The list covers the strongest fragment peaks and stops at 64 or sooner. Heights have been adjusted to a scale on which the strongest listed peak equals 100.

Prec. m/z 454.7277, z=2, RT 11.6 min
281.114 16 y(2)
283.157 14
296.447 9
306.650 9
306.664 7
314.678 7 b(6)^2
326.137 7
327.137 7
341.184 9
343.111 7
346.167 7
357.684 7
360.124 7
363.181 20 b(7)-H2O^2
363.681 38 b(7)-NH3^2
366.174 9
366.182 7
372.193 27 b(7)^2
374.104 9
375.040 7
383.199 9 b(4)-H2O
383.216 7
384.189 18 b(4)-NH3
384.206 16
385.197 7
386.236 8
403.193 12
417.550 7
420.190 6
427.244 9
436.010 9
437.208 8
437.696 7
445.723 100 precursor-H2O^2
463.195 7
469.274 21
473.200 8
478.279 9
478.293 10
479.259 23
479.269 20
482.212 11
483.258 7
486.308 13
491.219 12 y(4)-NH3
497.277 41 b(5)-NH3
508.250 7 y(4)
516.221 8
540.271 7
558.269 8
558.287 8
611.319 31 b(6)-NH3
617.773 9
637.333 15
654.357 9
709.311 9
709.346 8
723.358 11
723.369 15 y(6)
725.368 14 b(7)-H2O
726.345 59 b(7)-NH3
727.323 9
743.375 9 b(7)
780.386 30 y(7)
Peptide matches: {"QGSKINDF": "confident"}
Modified residues: none; Mass error: +1.0 ppm; Explained intensity: 50%; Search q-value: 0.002; Source protein: Inositol 1,4,5-trisphosphate-gated calcium channel ITPR1 (Itpr1, P11881); Organism: Mus musculus; Observed mass: 907.441 Da

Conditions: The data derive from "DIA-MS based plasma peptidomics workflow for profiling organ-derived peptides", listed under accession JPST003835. The biological source of the sample is Mus musculus. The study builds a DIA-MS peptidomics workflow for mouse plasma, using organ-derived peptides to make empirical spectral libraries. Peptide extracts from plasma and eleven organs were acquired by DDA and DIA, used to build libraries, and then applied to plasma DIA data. The sample: material: plasma; extract: endogenous peptide extract. Protease treatment was omitted before the peptides were measured. The experiment used timsTOF HT as its mass spectrometer.